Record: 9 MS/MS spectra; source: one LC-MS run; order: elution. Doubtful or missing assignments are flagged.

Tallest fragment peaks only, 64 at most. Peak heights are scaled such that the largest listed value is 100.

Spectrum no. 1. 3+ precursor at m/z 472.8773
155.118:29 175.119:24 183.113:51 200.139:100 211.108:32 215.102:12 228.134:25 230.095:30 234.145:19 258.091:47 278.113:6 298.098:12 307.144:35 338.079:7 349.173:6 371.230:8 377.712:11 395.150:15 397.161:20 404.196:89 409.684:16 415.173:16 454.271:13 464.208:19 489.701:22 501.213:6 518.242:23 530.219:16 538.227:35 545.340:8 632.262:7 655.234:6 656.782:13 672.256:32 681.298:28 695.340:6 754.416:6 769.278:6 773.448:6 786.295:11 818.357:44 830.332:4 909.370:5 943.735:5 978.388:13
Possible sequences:
* NLNPC(+57.02)HYNPC(+57.02)K: 99%
Identified fragments:
a2	200.14
b2-NH3	211.11
b2	228.13
PC(+57.02)-CO internal	230.10
PC(+57.02) internal	258.09
YN internal	278.11
C(+57.02)H internal	298.10
y2	307.14
PC(+57.02)H internal	395.15
y3	404.20
y6++	409.68
HYN internal	415.17
y7++	489.70
y4-NH3	501.21
y4	518.24
y8++	538.23
PC(+57.02)HYN internal	672.26
y5	681.30
y6	818.36
y7	978.39

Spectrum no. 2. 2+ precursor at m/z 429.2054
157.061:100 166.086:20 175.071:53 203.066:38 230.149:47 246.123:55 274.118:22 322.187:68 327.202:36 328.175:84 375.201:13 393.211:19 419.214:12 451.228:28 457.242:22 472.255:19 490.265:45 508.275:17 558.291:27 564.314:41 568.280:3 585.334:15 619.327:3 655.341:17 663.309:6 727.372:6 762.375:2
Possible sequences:
* SDPTKYF: 95%
Identified fragments:
y1	166.09
a2	175.07
b2	203.07
PTK internal	327.20
y5++	328.18
TKY-H2O internal	375.20
TKY internal	393.21
y3	457.24
PTKY internal	490.27
y4	558.29
y5	655.34

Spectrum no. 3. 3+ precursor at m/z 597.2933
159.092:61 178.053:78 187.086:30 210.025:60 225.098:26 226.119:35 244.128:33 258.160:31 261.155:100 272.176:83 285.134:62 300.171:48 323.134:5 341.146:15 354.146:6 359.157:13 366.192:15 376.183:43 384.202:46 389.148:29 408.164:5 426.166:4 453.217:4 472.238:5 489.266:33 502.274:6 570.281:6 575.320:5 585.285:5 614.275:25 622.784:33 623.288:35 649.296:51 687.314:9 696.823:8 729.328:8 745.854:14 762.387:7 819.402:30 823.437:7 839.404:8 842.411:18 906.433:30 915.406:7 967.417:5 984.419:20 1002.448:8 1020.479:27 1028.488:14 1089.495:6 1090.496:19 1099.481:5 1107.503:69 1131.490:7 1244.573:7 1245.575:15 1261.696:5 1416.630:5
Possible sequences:
* IWVFHSNSGLC(+57.02)LDNK: 99%
Identified fragments:
imm W	159.09
HS internal	225.10
y2-NH3	244.13
y2	261.16
a2	272.18
FH internal	285.13
b2	300.17
y3-NH3	359.16
y3	376.18
VFH internal	384.20
C(+57.02)LD internal	389.15
y4-NH3	472.24
y4	489.27
WVFH internal	570.28
y11-NH3++	614.28
y11++	622.78
y11++ iso1	623.29
y5	649.30
y12-H2O++	687.31
y13++	745.85
y6	762.39
y7	819.40
y8	906.43
y9	1020.48
b9	1028.49
y10-H2O	1089.50
y10	1107.50
y11	1244.57

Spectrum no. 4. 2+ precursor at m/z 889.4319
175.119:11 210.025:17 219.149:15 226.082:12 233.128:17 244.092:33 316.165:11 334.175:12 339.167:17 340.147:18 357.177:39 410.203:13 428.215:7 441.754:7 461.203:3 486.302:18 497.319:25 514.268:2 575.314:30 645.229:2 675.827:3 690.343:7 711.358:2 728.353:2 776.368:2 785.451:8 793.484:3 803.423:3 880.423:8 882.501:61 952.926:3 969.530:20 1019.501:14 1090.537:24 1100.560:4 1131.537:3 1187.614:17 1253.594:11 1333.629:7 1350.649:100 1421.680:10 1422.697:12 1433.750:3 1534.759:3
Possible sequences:
* QDLAPYAESLDSEALR: 99%
Identified fragments:
y1	175.12
b2-H2O	226.08
b2	244.09
b3-H2O	339.17
b3-NH3	340.15
b3	357.18
b4-H2O	410.20
b4	428.22
PYAE internal	461.20
y5	575.31
y12++	675.83
y6	690.34
y13++	711.36
y7	803.42
p-H2O++	880.42
y9	1019.50
y10	1090.54
y11	1253.59
y12-NH3	1333.63
y12	1350.65
y13	1421.68
y14	1534.76

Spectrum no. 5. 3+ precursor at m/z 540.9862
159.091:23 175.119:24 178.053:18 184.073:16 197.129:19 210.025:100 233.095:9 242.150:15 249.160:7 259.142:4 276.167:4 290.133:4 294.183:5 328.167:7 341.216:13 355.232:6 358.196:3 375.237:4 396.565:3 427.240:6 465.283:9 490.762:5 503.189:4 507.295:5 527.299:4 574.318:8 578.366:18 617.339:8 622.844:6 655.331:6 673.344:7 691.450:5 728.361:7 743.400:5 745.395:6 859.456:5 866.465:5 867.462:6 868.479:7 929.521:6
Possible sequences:
* (-17.03)-QILQIIALQNQVTR: 90%
Identified fragments:
y1	175.12
a2	197.13
y2-NH3	259.14
y2	276.17
y3	375.24
y5	617.34
y6-NH3	728.36
y6	745.40
y8	929.52

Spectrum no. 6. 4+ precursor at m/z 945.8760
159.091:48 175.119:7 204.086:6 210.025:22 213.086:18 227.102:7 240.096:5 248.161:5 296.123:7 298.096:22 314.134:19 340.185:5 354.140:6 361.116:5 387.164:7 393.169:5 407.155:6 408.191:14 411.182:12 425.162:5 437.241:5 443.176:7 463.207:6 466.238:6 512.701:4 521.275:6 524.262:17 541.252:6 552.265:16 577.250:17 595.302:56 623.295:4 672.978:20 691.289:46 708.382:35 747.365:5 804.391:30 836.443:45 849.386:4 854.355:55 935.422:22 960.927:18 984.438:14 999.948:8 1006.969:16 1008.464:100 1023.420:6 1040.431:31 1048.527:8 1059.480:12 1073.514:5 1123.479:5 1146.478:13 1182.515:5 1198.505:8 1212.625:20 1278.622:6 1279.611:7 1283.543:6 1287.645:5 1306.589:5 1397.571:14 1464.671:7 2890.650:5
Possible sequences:
* FSTFDKDNDQWEESC(+57.02)AEMYGGGWWYNNC(+57.02)QR: 90%
Identified fragments:
imm W	159.09
y1	175.12
C(+57.02)AE internal	361.12
y3	463.21
y4	577.25
y5	691.29
y6	854.36
y7-NH3	1023.42
y7	1040.43
b10	1198.51
y9	1283.54
y11	1397.57

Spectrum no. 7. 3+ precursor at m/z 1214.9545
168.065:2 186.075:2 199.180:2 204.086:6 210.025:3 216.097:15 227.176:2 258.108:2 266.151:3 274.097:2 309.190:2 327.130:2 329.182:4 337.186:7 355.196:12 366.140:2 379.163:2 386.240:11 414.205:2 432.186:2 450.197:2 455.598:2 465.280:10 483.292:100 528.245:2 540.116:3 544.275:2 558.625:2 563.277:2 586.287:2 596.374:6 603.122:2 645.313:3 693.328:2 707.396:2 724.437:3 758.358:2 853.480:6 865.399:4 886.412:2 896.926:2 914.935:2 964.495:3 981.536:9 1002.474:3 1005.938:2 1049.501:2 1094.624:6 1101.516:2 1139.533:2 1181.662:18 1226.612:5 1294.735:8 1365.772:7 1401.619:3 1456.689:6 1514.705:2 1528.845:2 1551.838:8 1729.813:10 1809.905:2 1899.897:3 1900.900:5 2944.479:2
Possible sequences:
* SQLGQDVNDRITESADVASQYAISLQEQLPPAAK: 45%
* SQLGQDVNDRITESADVASQYAISIQEQLPPAAK: 45%
Identified fragments (best match):
b2	216.10
QE internal	258.11
PPA internal	266.15
b3	329.18
PPAA internal	337.19
SQY internal	379.16
y4	386.24
ASQY internal	450.20
y5	483.29
y6	596.37
y7	724.44
y8	853.48
b16++	865.40
b17++	914.94
y9-NH3	964.50
y9	981.54
b20-NH3++	1049.50
y10	1094.62
b21++	1139.53
y11	1181.66
b11	1226.61
y12	1294.74
y13	1365.77
b13	1456.69
y14	1528.85
b16	1729.81
b18	1899.90
b18 iso1	1900.90

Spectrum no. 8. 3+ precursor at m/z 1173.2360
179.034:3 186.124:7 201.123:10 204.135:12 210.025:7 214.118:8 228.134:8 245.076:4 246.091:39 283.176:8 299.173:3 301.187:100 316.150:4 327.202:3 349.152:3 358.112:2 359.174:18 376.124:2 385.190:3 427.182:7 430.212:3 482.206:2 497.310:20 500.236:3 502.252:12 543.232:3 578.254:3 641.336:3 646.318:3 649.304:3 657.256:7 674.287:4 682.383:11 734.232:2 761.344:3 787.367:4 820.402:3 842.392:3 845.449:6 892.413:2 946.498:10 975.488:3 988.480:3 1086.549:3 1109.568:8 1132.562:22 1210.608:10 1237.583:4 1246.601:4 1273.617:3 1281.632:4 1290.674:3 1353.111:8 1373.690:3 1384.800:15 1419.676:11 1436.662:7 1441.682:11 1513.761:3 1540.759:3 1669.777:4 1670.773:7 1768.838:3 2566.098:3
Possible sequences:
* MNLADEISVVQEEYKVEVC(+57.02)ATYTYGQPVPGK: 99%
Identified fragments:
y2-H2O	186.12
IS internal	201.12
y2	204.14
NL internal	228.13
DE internal	245.08
b2	246.09
y3-H2O	283.18
NLA internal	299.17
y3	301.19
VVQ internal	327.20
YGQ internal	349.15
b3	359.17
b4	430.21
y5	497.31
y12++	641.34
b6-NH3	657.26
b6	674.29
y7	682.38
b7	787.37
y8	845.45
y9	946.50
y10	1109.57
y11	1210.61
y12	1281.63
y13	1441.68
y14	1540.76
y15	1669.78
y15 iso1	1670.77
y16	1768.84

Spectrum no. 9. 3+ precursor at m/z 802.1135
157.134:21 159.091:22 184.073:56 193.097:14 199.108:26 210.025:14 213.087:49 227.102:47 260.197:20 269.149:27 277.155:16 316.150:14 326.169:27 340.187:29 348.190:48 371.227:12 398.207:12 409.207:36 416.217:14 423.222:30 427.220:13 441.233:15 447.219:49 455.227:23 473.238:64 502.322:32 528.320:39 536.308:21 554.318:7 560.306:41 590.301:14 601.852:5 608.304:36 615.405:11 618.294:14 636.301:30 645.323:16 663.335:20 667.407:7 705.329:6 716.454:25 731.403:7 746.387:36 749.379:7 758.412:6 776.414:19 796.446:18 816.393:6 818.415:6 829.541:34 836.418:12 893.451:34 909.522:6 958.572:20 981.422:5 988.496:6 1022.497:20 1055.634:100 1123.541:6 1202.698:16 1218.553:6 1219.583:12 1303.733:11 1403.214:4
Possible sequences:
* ALYLSDLPDLTFPEITILEIK: 99%
Identified fragments:
a2	157.13
y2	260.20
LSD internal	316.15
DLP internal	326.17
PEI internal	340.19
b3	348.19
y3-H2O	371.23
PDLT internal	427.22
PEIT internal	441.23
y4	502.32
y9++	528.32
PEITI internal	554.32
y10++	601.85
y5	615.41
b6-H2O	645.32
b6	663.34
y6	716.45
b7-H2O	758.41
b7	776.41
y7	829.54
y8	958.57
b9	988.50
y9	1055.63
y10	1202.70
y11	1303.73

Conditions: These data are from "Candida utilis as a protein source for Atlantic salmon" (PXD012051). The sample originates from Salmo salar. enzyme=trypsin. Recorded on Q Exactive.